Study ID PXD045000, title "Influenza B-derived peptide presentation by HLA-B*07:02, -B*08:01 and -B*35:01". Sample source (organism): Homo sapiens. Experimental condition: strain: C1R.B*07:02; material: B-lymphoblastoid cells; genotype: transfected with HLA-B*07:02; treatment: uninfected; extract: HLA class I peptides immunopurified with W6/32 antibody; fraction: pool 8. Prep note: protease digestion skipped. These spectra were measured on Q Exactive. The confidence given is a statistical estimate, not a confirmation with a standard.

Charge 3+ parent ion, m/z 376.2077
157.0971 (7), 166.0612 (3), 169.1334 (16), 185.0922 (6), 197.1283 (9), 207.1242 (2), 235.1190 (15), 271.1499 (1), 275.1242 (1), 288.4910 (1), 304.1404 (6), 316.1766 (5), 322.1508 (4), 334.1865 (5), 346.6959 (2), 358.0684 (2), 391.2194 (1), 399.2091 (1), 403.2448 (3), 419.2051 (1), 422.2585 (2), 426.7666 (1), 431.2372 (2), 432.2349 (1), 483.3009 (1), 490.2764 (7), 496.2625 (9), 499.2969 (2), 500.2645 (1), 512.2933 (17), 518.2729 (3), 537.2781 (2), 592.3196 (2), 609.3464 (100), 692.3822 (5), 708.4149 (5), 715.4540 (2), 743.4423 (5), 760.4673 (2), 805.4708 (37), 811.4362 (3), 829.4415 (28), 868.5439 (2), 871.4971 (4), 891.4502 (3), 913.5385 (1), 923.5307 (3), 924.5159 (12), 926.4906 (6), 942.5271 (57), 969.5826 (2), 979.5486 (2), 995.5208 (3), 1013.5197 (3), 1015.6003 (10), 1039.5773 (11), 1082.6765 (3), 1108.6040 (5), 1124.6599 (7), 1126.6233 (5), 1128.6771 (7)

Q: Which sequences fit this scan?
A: {"SPHPVPHRSL": 0.99}

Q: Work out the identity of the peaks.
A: 157.0971 is a(2)+; 169.1334 is internal PV-CO; 185.0922 is b(2)+; 197.1283 is internal PV; 207.1242 is internal PH-CO; 235.1190 is internal PH; 304.1404 is b(3)-H2O+; 322.1508 is b(3)+; 334.1865 is internal HPV; 391.2194 is internal PHR; 419.2051 is b(4)+; 431.2372 is internal PHPV; 490.2764 is a(5)+; 500.2645 is b(5)-H2O+; 512.2933 is y(4)+; 518.2729 is b(5)+; 592.3196 is y(5)-NH3+; 609.3464 is y(5)+; 708.4149 is y(6)+; 805.4708 is y(7)+; 891.4502 is b(8)-NH3+; 924.5159 is y(8)-H2O+; 942.5271 is y(8)+; 995.5208 is b(9)+; 1039.5773 is y(9)+